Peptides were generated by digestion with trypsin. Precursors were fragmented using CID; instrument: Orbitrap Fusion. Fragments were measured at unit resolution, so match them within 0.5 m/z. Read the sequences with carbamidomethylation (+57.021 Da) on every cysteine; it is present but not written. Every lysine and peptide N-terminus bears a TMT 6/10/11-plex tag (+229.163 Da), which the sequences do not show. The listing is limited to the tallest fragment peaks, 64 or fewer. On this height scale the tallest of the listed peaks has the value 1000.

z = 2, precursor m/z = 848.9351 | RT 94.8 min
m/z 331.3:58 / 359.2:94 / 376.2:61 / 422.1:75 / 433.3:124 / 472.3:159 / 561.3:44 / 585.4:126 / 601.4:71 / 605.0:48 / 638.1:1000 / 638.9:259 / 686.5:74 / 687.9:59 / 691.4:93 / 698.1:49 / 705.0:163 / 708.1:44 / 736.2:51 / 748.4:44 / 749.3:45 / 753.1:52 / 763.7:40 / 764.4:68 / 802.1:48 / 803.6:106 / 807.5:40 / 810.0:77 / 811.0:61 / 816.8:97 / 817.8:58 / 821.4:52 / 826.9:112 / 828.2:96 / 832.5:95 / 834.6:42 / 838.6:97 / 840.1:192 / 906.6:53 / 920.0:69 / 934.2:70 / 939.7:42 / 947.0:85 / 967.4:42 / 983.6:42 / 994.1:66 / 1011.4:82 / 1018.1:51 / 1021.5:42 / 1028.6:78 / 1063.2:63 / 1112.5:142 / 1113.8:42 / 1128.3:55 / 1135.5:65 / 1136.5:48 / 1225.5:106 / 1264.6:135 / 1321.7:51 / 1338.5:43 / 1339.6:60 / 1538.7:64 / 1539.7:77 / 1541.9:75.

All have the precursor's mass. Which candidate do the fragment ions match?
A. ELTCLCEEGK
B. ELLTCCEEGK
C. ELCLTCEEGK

B
Matched fragment ions of the b and y series: 10 for A, 14 for B and 10 for C.

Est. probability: 0.99
Marked peaks:
y1: 376.2
y2: 433.3
y4: 691.4
y6: 1011.4
y7: 1112.5
y8: 1225.5
b1: 359.2
b2: 472.3
b3: 585.4
b4: 686.5
b7: 1135.5
b8: 1264.6
a1: 331.3
p-H2O²⁺: 840.1
b7 M+1: 1136.5